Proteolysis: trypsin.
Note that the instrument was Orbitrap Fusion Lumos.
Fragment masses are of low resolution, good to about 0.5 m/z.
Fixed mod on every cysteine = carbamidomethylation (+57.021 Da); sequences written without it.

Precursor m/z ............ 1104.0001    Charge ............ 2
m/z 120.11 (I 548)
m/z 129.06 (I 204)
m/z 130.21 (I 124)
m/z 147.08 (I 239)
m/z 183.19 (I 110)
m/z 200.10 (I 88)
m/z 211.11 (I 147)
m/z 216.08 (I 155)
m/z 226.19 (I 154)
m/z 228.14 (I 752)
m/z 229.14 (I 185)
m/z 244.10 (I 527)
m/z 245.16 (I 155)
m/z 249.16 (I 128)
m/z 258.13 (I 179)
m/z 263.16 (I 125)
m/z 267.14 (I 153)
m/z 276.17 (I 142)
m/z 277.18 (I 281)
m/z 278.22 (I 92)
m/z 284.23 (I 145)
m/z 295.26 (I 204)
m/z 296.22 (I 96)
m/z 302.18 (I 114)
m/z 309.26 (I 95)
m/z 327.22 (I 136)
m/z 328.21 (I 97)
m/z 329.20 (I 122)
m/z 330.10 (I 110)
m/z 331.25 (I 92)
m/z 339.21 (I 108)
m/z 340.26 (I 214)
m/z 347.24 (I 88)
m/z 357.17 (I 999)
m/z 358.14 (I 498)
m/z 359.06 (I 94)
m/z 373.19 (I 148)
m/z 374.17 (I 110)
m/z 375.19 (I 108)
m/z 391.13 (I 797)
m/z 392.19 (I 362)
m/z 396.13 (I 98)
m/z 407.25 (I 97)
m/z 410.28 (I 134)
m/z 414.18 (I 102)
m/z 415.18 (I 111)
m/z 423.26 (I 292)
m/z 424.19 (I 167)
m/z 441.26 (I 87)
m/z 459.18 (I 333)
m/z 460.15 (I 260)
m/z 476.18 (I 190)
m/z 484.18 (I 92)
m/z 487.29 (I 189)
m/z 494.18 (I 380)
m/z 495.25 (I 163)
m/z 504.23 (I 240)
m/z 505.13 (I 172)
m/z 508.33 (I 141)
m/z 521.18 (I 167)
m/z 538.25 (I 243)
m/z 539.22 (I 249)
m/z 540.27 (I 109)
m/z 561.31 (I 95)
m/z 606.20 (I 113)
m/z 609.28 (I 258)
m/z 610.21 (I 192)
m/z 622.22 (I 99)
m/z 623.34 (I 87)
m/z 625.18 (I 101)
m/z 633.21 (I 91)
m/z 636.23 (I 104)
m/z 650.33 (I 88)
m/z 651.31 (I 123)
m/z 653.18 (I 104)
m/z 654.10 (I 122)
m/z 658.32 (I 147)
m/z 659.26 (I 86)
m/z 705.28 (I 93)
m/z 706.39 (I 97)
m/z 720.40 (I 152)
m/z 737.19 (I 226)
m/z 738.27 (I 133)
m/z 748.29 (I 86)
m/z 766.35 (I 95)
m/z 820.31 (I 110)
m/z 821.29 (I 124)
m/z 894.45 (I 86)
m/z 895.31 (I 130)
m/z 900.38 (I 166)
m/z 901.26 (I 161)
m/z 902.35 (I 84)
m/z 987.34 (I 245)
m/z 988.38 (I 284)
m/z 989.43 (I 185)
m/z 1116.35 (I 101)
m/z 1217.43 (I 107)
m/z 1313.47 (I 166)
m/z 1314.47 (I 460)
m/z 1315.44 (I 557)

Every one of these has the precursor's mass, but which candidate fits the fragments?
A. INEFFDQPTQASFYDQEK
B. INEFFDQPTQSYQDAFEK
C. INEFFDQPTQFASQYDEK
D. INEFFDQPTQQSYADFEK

Candidate B, INEFFDQPTQSYQDAFEK. In terms of matched b and y ions, the counts are 11 for A, 15 for B, 12 for C and 13 for D.

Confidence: 99%
What each peak is: 357.17 b3; 228.14 b2; 120.11 immonium F; 494.18 y4; 423.26 y3; 609.28 y5; 987.34 y8; 504.23 b4; 147.08 y1; 737.19 y6; 129.06 y1-H2O; 476.18 a4 or y4-H2O; 487.29 b4-NH3; 258.13 y2-H2O; 1313.47 y11; 900.38 y7; 495.25 y4 M+1; 211.11 b2-NH3; 276.17 y2; 738.27 y6 M+1; 651.31 b5; 329.20 a3; 339.21 b3-H2O; 766.35 b6; 633.21 b5-H2O; 200.10 a2; 748.29 b6-H2O; 894.45 b7